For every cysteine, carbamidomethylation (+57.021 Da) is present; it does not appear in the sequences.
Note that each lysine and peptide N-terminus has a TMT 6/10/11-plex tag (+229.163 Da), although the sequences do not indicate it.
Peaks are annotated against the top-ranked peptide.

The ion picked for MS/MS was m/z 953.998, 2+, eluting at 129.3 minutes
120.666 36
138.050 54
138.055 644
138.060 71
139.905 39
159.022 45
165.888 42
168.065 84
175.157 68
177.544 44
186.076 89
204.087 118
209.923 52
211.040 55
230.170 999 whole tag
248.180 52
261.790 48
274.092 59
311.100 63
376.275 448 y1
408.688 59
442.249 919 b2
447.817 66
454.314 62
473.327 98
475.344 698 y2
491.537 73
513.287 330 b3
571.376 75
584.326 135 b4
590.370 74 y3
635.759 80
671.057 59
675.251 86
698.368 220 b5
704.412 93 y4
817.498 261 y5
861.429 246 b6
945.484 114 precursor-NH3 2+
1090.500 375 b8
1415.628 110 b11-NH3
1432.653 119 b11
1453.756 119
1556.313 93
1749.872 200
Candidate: PDAANYNDINDVK
Match confidence: very strong
Calculated mass: 1905.9838 Da
Intensity explained: 65%
Bonds covered: 10 of 12
Source protein: Inorganic pyrophosphatase (PPA1, Q15181)
Organism: Homo sapiens
Termini: one end was not made by the enzyme
Order not shown by the fragments: P1-D2, N7-D8

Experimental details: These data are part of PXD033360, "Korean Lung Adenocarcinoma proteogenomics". This one is from Homo sapiens. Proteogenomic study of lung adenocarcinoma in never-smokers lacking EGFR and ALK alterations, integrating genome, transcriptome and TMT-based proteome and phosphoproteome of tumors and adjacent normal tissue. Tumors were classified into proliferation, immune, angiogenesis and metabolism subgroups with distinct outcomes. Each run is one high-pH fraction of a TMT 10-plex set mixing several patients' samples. Sample details: material: lung tissue; clinical group: never-smoker lung adenocarcinoma without EGFR or ALK alteration; extract: tryptic peptides, high-pH reversed-phase fraction, global proteome; fraction: 21. The proteins had been digested by trypsin. Acquisition: HCD on Q Exactive.